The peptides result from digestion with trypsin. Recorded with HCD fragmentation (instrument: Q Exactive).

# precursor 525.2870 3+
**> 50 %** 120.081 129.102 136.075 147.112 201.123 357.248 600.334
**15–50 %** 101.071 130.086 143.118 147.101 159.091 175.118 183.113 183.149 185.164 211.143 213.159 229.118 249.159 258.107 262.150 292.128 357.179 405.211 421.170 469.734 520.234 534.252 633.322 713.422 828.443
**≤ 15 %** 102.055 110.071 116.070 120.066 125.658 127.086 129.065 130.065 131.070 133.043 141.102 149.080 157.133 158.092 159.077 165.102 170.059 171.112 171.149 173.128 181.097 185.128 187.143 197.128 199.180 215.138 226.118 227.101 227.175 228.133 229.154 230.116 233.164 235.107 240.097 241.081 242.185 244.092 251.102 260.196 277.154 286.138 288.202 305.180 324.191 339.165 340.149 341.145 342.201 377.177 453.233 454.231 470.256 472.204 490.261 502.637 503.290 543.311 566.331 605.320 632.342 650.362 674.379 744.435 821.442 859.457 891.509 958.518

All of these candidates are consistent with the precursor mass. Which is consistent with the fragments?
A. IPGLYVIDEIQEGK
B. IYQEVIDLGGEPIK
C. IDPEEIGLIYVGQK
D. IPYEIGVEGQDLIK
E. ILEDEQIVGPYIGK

B.

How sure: 99%
Peak assignments: 147.112 is y1, 260.196 is y2, 357.248 is y3, 543.311 is y5, 600.334 is y6, 713.422 is y7, 828.443 is y8, 277.154 is b2, 405.211 is b3, 534.252 is b4, 633.322 is b5, 129.102 is y1-H2O, 130.086 is y1-NH3, 242.185 is y2-H2O, 249.159 is a2, 228.133 is internal-LGG, 244.092 is internal-GGE, 286.138 is internal-DLG, 324.191 is internal-EVI-H2O, 341.145 is internal-GGEP, 342.201 is internal-EVI, 421.170 is internal-YQE, 470.256 is internal-QEVI, 520.234 is internal-YQEV, 101.071 is imm Q, 102.055 is imm E, 136.075 is imm Y